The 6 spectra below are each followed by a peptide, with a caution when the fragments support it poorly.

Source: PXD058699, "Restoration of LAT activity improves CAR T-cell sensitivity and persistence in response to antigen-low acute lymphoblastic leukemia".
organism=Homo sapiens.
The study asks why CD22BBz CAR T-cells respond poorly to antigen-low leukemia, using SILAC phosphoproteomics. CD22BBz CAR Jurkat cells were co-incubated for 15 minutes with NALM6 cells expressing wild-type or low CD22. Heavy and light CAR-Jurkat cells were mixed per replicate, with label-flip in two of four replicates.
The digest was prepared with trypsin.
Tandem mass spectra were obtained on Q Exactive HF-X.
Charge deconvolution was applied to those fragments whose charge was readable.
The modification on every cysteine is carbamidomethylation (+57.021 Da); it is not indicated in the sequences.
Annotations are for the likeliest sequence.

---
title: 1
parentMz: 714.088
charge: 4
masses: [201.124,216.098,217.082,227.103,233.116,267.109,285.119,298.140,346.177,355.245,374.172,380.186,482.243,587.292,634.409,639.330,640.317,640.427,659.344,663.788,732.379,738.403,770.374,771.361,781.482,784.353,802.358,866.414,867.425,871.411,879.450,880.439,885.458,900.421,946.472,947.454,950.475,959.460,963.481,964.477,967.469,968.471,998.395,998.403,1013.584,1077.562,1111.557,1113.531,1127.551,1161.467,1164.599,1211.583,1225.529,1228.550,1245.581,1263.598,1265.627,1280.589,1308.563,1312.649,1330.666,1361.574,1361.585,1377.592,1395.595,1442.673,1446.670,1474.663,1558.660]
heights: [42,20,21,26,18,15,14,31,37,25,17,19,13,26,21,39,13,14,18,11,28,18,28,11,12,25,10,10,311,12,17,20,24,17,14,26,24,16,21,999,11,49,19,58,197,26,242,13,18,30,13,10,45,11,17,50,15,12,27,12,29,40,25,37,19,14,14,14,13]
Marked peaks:
mz,ion
639.330,y5
770.374,y6
867.425,y7
964.477,y8
1077.562,y9
1164.599,y10
1265.627,y11
1245.581,y22++
201.124,b2
1361.574,b12
1474.663,b13
946.472,y8-H2O
947.454,y8-NH3
346.177,b3-H2O
950.475,b9-H3PO4
1228.550,b11-H2O
1263.598,b12-H3PO4
1446.670,a13
216.098,int NT
217.082,int TD
Suggested sequence: LSYPPHSVS[+79.9663]PTDINTSLPPMSSFHR[+6.0201]
Posterior probability: 60%
Alternative assignments: LSYPPHSVSPT[+79.9663]DINTSLPPMSSFHR[+6.0201] 25%; LSYPPHS[+79.9663]VSPTDINTSLPPMSSFHR[+6.0201] 10%
Too few site-determining ions to place the modification firmly.

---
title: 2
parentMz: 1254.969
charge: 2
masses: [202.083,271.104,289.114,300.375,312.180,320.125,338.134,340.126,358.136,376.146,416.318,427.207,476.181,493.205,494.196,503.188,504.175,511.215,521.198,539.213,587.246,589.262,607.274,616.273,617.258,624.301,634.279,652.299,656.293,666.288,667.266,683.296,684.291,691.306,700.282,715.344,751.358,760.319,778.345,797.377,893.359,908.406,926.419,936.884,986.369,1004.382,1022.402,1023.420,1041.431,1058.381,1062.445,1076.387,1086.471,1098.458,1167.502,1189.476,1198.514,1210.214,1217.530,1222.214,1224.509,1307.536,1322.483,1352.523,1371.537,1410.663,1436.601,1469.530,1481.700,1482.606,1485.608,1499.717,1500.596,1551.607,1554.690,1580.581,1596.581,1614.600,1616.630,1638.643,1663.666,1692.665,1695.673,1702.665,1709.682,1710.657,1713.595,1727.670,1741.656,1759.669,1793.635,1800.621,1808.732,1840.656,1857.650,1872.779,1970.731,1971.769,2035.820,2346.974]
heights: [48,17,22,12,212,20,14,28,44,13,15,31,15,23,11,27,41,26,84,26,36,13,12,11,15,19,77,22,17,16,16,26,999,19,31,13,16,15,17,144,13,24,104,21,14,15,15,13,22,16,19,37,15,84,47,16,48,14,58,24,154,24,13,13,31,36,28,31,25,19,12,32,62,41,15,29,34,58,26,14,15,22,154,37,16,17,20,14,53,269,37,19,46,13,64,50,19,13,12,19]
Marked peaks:
mz,ion
312.180,y2
427.207,y3
587.246,y4
684.291,y5
797.377,y6
926.419,y7
1098.458,y9
1322.483,y11
1469.530,y12
1713.595,y14
1800.621,y15
1857.650,y16
1970.731,y17
202.083,b2
289.114,b3
376.146,b4
539.213,b5
652.299,b6
666.288,y5-H2O
667.266,y5-NH3
908.406,y7-H2O
1167.502,y10-H3PO4
1224.509,y11-H3PO4
1371.537,y12-H3PO4
1500.596,y13-H3PO4
1702.665,y15-H3PO4
1759.669,y16-H3PO4
936.884,y17-H3PO4++
2035.820,y18-H3PO4
271.104,b3-H2O
358.136,b4-H2O
521.198,b5-H2O
634.279,b6-H2O
691.306,b7-H2O
778.345,b8-H2O
893.359,b9-H2O
1022.402,b10-H2O
1614.600,b16-H3PO4
1727.670,b17-H3PO4
511.215,a5
624.301,a6
320.125,int SSY-H2O
338.134,int SSY
Suggested sequence: SNSSYLGSDEM[+15.9949]GS[+79.9663]GDELPCDMR[+6.0201]
Posterior probability: 99%
Alternative assignments: none

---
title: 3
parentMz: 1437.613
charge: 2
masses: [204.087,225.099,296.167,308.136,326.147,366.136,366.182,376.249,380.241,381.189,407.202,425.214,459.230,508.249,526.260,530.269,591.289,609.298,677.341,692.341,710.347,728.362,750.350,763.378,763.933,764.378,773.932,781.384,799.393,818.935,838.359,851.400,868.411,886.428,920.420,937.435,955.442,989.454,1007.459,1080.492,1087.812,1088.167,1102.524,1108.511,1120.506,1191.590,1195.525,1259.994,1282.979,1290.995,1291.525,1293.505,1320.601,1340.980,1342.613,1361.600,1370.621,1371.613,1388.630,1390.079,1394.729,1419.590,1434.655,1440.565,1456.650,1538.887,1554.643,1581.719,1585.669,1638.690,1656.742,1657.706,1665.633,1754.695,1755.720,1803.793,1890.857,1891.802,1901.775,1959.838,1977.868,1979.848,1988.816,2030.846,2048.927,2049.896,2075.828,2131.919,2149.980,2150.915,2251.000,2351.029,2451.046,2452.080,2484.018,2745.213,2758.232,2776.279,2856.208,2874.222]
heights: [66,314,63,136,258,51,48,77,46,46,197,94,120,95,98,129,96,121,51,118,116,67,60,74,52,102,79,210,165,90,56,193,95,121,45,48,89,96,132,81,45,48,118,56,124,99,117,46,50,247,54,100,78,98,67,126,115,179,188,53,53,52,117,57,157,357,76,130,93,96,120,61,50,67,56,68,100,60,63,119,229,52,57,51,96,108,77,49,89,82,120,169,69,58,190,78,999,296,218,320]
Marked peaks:
mz,ion
296.167,y2
459.230,y3
530.269,y4
677.341,y5
764.378,y6
851.400,y7
1293.505,y11
1440.565,y12
1554.643,y13
1754.695,y15
1901.775,y16
1988.816,y17
2075.828,y18
225.099,b2
326.147,b3
425.214,b4
526.260,b5
728.362,b7
799.393,b8
886.428,b9
1120.506,b11
1320.601,b13
1434.655,b14
1581.719,b15
920.420,y8-H3PO4
1007.459,y9-H3PO4
1108.511,y10-H3PO4
1195.525,y11-H3PO4
1342.613,y12-H3PO4
1456.650,y13-H3PO4
1585.669,y14-H3PO4
1665.633,y14-H2O
1656.742,y15-H3PO4
1803.793,y16-H3PO4
1890.857,y17-H3PO4
1977.868,y18-H3PO4
2048.927,y19-H3PO4
2149.980,y20-H3PO4
2251.000,y21-H3PO4
308.136,b3-H2O
407.202,b4-H2O
508.249,b5-H2O
609.298,b6-H2O
710.347,b7-H2O
781.384,b8-H2O
868.411,b9-H2O
955.442,b10-H2O
1102.524,b11-H2O
1388.630,parent-H3PO4++
2874.222,parent
Suggested sequence: SHTVTTTASSFAENFSTSS[+79.9663]SSFAYDR[+6.0201]
Posterior probability: 85%
Alternative assignments: SHTVTTTASSFAENFSTS[+79.9663]SSSFAYDR[+6.0201] 10%
Too few site-determining ions to place the modification firmly.

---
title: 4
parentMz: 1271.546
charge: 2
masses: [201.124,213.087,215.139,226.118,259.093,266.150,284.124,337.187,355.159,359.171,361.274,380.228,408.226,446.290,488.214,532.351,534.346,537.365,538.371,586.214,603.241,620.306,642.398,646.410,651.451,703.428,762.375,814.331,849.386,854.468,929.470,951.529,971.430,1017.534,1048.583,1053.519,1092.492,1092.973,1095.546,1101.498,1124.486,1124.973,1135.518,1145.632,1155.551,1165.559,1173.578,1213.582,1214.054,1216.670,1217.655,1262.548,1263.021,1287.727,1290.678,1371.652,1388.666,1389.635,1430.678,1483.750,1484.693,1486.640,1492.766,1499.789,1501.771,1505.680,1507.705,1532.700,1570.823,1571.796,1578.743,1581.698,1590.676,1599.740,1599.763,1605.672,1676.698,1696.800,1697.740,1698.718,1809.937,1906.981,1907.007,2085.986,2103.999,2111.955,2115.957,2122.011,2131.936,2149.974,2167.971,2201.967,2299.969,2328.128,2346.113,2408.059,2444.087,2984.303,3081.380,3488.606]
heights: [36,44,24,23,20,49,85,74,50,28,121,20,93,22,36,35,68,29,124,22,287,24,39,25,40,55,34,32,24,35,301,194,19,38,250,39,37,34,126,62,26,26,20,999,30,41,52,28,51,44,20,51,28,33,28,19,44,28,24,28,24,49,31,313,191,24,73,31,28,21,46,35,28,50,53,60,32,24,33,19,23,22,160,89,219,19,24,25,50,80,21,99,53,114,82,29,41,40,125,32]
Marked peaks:
mz,ion
361.274,y3
646.410,y6
703.428,y7
1486.640,y13
1697.740,y15
849.386,y15++
2299.969,y20
1505.680,b13
1388.666,y13-H3PO4
1599.740,y15-H3PO4
1092.973,y19-H2O++
2201.967,y20-H3PO4
1101.498,y20-H3PO4++
1135.518,b10-H2O
215.139,a2
1262.548,parent-H2O++
1263.021,parent-NH3++
Suggested sequence: EIPFNEDPNPNTHS[+79.9663]S[+79.9663]GPSTPLK[+4.0251]
Posterior probability: 60%
Alternative assignments: EIPFNEDPNPNT[+79.9663]HSS[+79.9663]GPSTPLK[+4.0251] 15%; EIPFNEDPNPNT[+79.9663]HS[+79.9663]SGPSTPLK[+4.0251] 15%
Too few site-determining ions to place the modification firmly.

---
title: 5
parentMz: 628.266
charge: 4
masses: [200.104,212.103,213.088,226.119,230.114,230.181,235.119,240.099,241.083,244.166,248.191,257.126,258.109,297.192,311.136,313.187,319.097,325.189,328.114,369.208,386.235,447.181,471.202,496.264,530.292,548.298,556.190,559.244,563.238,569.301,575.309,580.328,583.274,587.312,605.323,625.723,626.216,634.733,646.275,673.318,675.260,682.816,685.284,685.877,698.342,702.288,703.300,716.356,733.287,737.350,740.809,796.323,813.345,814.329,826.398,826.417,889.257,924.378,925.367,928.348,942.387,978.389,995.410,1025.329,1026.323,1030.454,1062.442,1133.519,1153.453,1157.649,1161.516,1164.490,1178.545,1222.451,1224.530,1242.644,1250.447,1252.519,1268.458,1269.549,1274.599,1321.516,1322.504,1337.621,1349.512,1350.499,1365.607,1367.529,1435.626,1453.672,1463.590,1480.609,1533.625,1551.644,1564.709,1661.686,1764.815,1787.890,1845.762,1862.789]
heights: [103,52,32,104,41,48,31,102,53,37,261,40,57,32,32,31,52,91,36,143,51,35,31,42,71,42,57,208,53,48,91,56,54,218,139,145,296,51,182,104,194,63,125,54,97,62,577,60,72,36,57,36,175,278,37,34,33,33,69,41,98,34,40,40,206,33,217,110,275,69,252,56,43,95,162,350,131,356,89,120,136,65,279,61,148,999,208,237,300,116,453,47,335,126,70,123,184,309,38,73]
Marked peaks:
mz,ion
248.191,y2
559.244,y5
646.275,y6
703.300,y7
1030.454,y10
258.109,b2
1268.458,b10
634.733,b10++
1367.529,b11
1480.609,b12
740.809,b12++
1551.644,b13
230.181,y2-H2O
548.298,y6-H3PO4
605.323,y7-H3PO4
685.284,y7-H2O
813.345,y8-H2O
814.329,y8-NH3
942.387,y9-NH3
471.202,y9-H2O++
240.099,b2-H2O
241.083,b2-NH3
328.114,b3-NH3
889.257,b7-NH3
1025.329,b8-H2O
1026.323,b8-NH3
1250.447,b10-H2O
625.723,b10-H2O++
626.216,b10-NH3++
1269.549,b11-H3PO4
1349.512,b11-H2O
1350.499,b11-NH3
675.260,b11-H2O++
1463.590,b12-NH3
1453.672,b13-H3PO4
1533.625,b13-H2O
1661.686,b14-H2O
924.378,b16-NH3++
230.114,a2
200.104,int AQ
226.119,int PQ
235.119,int PH
257.126,int QQ
313.187,int LAQ
325.189,int PQV
Suggested sequence: QESCS[+79.9663]PHHPQVLAQQGSGSS[+79.9663]PK[+4.0251]
Posterior probability: 75%
Alternative assignments: QESCS[+79.9663]PHHPQVLAQQGSGS[+79.9663]SPK[+4.0251] 10%
Too few site-determining ions to place the modification firmly.

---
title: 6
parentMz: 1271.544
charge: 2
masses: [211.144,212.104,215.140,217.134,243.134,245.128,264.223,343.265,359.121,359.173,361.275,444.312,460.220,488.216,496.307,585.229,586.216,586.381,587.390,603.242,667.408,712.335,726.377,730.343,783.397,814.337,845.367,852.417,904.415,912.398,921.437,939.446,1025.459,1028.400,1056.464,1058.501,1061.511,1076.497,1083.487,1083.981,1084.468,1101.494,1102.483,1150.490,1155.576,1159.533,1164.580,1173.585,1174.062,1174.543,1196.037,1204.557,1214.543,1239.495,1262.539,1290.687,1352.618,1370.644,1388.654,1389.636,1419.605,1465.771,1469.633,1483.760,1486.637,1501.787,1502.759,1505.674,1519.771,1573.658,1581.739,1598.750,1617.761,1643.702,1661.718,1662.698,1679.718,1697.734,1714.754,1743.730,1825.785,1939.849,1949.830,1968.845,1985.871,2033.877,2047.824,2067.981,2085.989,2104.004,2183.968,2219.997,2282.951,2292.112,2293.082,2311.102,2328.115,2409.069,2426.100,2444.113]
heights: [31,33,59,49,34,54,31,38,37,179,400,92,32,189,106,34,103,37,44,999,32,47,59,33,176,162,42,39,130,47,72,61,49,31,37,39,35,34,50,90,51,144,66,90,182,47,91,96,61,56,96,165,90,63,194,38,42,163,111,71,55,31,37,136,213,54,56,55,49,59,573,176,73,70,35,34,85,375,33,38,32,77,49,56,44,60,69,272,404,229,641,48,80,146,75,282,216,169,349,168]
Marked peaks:
mz,ion
264.223,y2
361.275,y3
726.377,y6
783.397,y7
1486.637,y13
1697.734,y15
1150.490,y20++
243.134,b2
730.343,b6
845.367,b7
1056.464,b9
1505.674,b13
343.265,y3-H2O
444.312,y4-H3PO4
852.417,y8-H3PO4
939.446,y9-H3PO4
1076.497,y10-H3PO4
1388.654,y13-H3PO4
1679.718,y15-H2O
2282.951,y20-NH3
1101.494,y20-H3PO4++
712.335,b6-H2O
1661.718,b15-H3PO4
215.140,a2
1262.539,parent-H2O++
359.121,int NED
359.173,int PFN
488.216,int PFNE
603.242,int PFNED
Suggested sequence: EIPFNEDPNPNTHSS[+79.9663]GPST[+79.9663]PLK[+4.0251]
Posterior probability: 75%
Alternative assignments: EIPFNEDPNPNTHS[+79.9663]SGPST[+79.9663]PLK[+4.0251] 15%
Too few site-determining ions to place the modification firmly.